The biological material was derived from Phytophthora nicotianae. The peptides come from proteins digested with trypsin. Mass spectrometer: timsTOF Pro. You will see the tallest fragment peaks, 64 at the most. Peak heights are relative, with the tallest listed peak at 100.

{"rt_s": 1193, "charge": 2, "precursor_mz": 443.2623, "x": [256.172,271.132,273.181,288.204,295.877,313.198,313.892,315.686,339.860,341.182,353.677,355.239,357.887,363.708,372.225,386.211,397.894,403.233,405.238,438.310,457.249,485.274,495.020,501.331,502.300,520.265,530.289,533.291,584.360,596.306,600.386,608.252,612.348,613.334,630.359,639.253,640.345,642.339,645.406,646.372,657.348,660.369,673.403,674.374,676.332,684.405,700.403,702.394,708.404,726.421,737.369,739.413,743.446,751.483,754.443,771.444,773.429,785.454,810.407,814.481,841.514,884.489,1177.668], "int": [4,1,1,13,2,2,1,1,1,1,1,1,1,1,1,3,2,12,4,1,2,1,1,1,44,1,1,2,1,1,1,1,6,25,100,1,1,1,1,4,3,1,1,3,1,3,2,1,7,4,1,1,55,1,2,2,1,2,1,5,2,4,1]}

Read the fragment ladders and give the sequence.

At charge 2+, a precursor m/z of 443.2623 gives a neutral mass of 884.510 Da.

y ions read from the C-terminal end; the starting point is water plus a proton (19.018):
y2 288.204: +269.186 = possibly L/I + R
y3 403.233: +115.029 = D
y4 502.300: +99.067 = V
y5 630.359: +128.059 = Q
y6 743.446: +113.087 = L/I
y7 814.481: +71.035 = A
MH+ - last y ion: 71.04 = A

These singly charged ions give only part of the sequence: AALQVD<269.186>. L stands for leucine or isoleucine, which have the same mass.

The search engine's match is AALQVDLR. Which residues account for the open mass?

The gap of 269.186 is LR, calculated 269.185.
Its calculated mass is 884.508 Da, and the precursor gives 884.510.

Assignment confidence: 99%
Marked peaks:
630.359  y5+
743.446  y6+
502.300  y4+
613.334  y5-NH3+
288.204  y2+
403.233  y3+
612.348  y5-H2O+
814.481  y7+
726.421  y6-NH3+
372.225  y6++
363.708  y6-NH3++
485.274  y4-NH3+
315.686  y5++